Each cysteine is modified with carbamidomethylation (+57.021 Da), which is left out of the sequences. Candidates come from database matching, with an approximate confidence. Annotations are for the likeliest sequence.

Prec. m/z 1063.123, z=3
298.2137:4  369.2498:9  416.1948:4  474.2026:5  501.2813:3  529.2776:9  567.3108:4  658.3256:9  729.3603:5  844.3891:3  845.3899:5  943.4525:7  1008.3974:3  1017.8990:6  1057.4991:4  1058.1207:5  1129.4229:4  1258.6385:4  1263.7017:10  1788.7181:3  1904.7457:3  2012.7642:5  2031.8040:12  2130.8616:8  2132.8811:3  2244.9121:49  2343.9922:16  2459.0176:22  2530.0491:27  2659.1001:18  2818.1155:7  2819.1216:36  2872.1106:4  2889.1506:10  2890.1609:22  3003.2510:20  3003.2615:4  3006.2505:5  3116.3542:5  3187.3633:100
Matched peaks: precursor 3187.36, y20 2244.91, y25 2819.12, y23 2530.05, y22 2459.02, y26 2890.16, y27 3003.25, y24 2659.10, y21 2343.99, y18 2031.80, b5 529.28, b6 658.33, b4 369.25, y19 2130.86, b9 943.45, b7 729.36, int LACE 474.20, y28 3116.35, y26-H2O 2872.11, y9 1129.42, b10 1057.50, b3 298.21, b8 844.39, y16 1788.72
Sequence: ALLACEADVNVQDDDGSTALMCACEHGHK [0.90]
Modifications: only the fixed ones; Intensity explained: 83%; Bonds covered: 13 of 28; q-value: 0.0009; From protein: KN motif and ankyrin repeat domain-containing protein 2 (KANK2, Q63ZY3); Protein positions: 757-785; Taxon: Homo sapiens; Neutral mass: 3186.347 Da

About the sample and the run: The specimen is from Homo sapiens. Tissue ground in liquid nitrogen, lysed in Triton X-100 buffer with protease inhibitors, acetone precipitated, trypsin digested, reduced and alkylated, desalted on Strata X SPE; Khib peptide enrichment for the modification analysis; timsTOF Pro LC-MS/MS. The protein sample was treated with trypsin for digestion. Tandem mass spectra were obtained on timsTOF Pro. Fragments with a clear isotope pattern were recalculated as singly charged ions.